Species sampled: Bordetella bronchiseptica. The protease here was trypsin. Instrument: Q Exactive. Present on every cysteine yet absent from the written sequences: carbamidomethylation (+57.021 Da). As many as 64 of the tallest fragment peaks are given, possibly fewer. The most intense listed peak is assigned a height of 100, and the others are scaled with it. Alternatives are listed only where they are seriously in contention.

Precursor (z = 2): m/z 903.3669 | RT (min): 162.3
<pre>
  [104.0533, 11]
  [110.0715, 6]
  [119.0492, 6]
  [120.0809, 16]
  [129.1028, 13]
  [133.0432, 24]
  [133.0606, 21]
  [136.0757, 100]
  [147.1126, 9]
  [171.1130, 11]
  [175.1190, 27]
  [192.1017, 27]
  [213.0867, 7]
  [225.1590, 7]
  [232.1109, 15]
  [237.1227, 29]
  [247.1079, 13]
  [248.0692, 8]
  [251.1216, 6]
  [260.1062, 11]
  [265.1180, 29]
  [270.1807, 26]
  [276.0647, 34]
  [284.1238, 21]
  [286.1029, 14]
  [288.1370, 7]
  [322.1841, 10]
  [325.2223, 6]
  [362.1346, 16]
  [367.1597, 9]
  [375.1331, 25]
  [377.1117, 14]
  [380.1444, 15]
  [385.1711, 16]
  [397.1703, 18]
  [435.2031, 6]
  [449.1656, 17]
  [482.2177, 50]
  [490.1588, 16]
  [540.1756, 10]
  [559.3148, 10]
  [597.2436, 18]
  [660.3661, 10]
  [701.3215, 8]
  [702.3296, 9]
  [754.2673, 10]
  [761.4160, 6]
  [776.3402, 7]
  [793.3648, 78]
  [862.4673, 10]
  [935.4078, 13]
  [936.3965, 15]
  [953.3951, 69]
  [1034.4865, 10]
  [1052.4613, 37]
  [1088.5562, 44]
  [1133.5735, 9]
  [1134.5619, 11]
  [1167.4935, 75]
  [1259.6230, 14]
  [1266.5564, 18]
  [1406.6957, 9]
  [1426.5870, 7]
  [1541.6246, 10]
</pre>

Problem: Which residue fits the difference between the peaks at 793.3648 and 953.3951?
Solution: Observed difference: 160.0303. Matching residue: cysteine (C) with carbamidomethylation. Residue mass: 160.0306.

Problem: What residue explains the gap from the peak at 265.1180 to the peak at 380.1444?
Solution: The gap equals 115.0264 and corresponds to aspartate (D), which has a residue mass of 115.0269.

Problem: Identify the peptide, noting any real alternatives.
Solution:
#1 YTDCVDVCPVDCFR | 0.99

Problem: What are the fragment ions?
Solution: 136.0757: immonium Y, 793.3648: y6, 1167.4935: y9, 953.3951: y7, 482.2177: y3, 1052.4613: y8, 276.0647: DC internal, 237.1227: a2, 265.1180: b2, 175.1190: y1, 375.1331: DCV internal, 133.0432: immonium C(cam), 597.2436: y4, 1266.5564: y10, 490.1588: DCVD internal, 362.1346: b3-H2O, 120.0809: immonium F, 380.1444: b3, 232.1109: CV-CO internal, 377.1117: TDC internal, 247.1079: b2-H2O, 260.1062: CV internal, 1541.6246: y12, 540.1756: b4, 322.1841: y2, 754.2673: b6, 248.0692: DC-CO internal, 1426.5870: y11, 776.3402: y6-NH3
Probably mixed in: IGVMFGNPETTTGGNALK, charge 2, m/z 903.95; its peaks: 147.1126: y1, 171.1130: b2, 270.1807: b3, 559.3148: y6, 660.3661: y7, 761.4160: y8, 862.4673: y9, 1088.5562: y11, 1259.6230: y13, 1406.6957: y14